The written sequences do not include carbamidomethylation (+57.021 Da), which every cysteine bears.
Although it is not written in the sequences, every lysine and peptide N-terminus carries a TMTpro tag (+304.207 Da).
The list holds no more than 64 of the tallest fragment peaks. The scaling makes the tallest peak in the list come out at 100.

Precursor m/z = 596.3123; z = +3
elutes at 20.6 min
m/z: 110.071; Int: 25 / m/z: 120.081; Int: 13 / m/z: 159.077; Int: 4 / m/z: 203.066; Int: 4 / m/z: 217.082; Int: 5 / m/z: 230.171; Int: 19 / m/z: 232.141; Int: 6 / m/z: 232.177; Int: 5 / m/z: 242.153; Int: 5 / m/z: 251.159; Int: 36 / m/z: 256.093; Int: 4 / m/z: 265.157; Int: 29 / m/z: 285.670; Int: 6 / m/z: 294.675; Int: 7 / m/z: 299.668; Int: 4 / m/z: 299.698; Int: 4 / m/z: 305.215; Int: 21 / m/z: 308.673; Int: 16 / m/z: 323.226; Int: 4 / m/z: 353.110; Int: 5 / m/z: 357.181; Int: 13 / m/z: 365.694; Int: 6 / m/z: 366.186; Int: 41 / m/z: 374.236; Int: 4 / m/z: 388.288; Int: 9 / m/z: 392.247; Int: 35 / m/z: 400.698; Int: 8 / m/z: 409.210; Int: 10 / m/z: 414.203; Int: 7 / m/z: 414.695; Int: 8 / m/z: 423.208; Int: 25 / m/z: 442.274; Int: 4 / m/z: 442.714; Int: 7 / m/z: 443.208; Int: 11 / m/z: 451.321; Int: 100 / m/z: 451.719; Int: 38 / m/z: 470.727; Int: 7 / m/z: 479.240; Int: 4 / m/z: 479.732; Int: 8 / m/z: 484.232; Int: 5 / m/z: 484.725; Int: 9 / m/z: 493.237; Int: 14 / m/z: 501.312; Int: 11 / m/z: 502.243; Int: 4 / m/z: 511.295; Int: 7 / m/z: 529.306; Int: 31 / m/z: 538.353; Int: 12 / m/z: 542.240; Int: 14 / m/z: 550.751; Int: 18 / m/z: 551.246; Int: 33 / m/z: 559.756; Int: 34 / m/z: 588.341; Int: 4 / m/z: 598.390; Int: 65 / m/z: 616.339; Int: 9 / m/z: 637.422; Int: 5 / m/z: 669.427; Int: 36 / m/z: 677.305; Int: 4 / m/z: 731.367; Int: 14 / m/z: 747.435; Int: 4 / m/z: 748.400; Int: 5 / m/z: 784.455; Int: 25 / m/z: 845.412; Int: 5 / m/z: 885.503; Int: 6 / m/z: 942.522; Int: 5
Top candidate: SHSDNGTDAFK (prob. 99%)
Modified residues: only the fixed ones; Elemental formula: C64[13C]14H121N17[15N]4O26; Precursor error: +0.4 ppm; Bond coverage: 10 of 10; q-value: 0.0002; Stretches of unproven order: none
Fragment assignments: 110.071 Imm-H, 120.081 Imm-F, 159.077 internal-GT, 203.066 internal-SD, 217.082 internal-TD, 265.157 b2++, 299.668 b3-H2O++, 299.698 y2++, 305.215 whole tag, 308.673 b3++, 357.181 b4-H2O++, 366.186 b4++, 392.247 b1, 414.203 b5-H2O++, 414.695 b5-NH3++, 423.208 b5++, 442.714 b6-H2O++, 443.208 b6-NH3++, 451.321 y1, 451.719 b6++, 493.237 b7-H2O++, 501.312 a2, 502.243 b7++, 511.295 b2-H2O, 529.306 b2, 550.751 b8-H2O++, 551.246 b8-NH3++, 559.756 b8++, 588.341 a3, 598.390 y2, 616.339 b3, 669.427 y3, 731.367 b4, 784.455 y4, 845.412 b5, 885.503 y5, 942.522 y6

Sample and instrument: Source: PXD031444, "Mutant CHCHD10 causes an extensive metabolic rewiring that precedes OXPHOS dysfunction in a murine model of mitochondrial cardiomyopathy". The biological source of the sample is Mus musculus. Sample details: material: heart. The protease used was trypsin. Setup: Orbitrap Fusion Lumos, HCD.